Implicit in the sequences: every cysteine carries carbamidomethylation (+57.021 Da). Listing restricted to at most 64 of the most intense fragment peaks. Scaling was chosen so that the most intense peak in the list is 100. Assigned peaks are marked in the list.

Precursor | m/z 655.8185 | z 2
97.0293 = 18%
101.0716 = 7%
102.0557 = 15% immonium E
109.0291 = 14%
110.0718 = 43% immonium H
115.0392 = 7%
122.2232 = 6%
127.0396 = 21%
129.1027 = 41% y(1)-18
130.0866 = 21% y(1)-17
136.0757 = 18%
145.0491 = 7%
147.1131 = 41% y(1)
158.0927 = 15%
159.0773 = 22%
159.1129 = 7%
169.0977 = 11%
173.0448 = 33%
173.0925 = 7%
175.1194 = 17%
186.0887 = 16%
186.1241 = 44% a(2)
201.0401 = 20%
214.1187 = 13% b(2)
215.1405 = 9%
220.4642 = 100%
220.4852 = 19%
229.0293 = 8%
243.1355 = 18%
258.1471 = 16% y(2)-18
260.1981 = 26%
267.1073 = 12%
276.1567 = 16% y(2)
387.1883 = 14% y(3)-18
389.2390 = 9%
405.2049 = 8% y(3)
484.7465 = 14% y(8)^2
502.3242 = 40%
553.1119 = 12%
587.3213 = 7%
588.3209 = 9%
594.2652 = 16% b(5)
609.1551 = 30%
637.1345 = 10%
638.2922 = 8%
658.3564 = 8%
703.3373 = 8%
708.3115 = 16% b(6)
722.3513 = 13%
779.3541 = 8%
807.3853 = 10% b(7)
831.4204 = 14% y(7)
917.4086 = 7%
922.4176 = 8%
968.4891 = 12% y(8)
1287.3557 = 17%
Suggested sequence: NVEHNNVVEEK
Confidence: 99%
Monoisotopic mass: 1309.6262 Da
Precursor error: -2.9 ppm
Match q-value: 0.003
Species: Plasmodium falciparum
Neutral mass: 1309.622 Da
Residues whose order the peaks leave open: N1-V2

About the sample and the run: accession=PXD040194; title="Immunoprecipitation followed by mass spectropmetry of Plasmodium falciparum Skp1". Organism(s): Plasmodium falciparum 3D7. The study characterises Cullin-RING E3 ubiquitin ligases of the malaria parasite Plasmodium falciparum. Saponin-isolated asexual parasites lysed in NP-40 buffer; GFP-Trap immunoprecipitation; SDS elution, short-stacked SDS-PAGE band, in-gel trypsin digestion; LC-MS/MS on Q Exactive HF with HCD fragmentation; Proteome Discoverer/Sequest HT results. Peptides were generated by digestion with trypsin. Recorded with HCD fragmentation (instrument: Q Exactive HF).